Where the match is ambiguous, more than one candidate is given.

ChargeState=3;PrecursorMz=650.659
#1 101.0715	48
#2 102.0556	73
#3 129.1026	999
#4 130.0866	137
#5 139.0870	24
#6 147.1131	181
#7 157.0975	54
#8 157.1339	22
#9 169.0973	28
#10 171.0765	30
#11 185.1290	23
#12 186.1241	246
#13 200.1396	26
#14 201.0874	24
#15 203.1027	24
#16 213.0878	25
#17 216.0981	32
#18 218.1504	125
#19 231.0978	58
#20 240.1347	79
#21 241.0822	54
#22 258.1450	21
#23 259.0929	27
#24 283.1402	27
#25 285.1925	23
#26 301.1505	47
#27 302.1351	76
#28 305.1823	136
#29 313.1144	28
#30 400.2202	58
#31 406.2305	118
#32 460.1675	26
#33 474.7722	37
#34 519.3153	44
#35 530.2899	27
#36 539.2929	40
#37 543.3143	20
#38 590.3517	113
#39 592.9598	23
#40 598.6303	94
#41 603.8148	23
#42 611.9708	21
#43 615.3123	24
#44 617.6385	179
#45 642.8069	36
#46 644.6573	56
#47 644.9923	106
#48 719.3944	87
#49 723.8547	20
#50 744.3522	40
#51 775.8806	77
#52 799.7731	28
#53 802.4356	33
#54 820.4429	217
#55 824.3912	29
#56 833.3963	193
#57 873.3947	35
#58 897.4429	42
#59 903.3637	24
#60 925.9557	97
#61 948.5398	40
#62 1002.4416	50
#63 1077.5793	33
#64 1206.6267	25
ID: VGKDSQEEEKTEALTSAK [99%]
PTMs: none; Formula: C80H136N22O34; Calculated mass: 1948.9589 Da; Intensity explained: 95%; Neutral mass: 1948.955 Da; Residues whose order the peaks leave open: S5-Q6
What each peak is: 101.0715 [Q immonium], 102.0556 [E immonium], 129.1026 [a2], 130.0866 [y1-NH3], 139.0870 [b2-H2O], 147.1131 [y1], 157.0975 [b2], 157.1339 [internal AL-CO], 185.1290 [internal AL], 186.1241 [internal GK], 200.1396 [y2-H2O], 201.0874 [internal EA], 203.1027 [internal TE-CO], 213.0878 [internal TE-H2O], 216.0981 [internal SQ], 218.1504 [y2], 231.0978 [internal TE], 240.1347 [internal EK-H2O], 241.0822 [internal EE-H2O], 258.1450 [internal EK], 259.0929 [internal EE], 285.1925 [b3], 301.1505 [internal GKD], 302.1351 [internal TEA], 305.1823 [y3], 400.2202 [b4], 406.2305 [y4], 460.1675 [internal DSQE], 474.7722 [y9++], 519.3153 [y5], 530.2899 [y10-H2O++], 539.2929 [y10++], 590.3517 [y6], 598.6303 [y16+++], 603.8148 [y11++], 615.3123 [b6], 617.6385 [y17+++], 644.6573 [prec-H2O+++], 644.9923 [prec-NH3+++], 719.3944 [y7], 723.8547 [y13-NH3++], 744.3522 [b7], 775.8806 [y14++], 802.4356 [y8-H2O], 820.4429 [y8], 824.3912 [y15-H2O++], 833.3963 [y15++], 873.3947 [b8], 897.4429 [y16++], 925.9557 [y17++], 948.5398 [y9], 1002.4416 [b9], 1077.5793 [y10], 1206.6267 [y11]

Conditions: The sample comes from Homo sapiens. Recorded for this sample: material: plasma; extract: strong anion exchange eluate, 1.6 M NaCl, chondroitinase ABC; method: Q Exactive, HCD. Fragmentation used: HCD.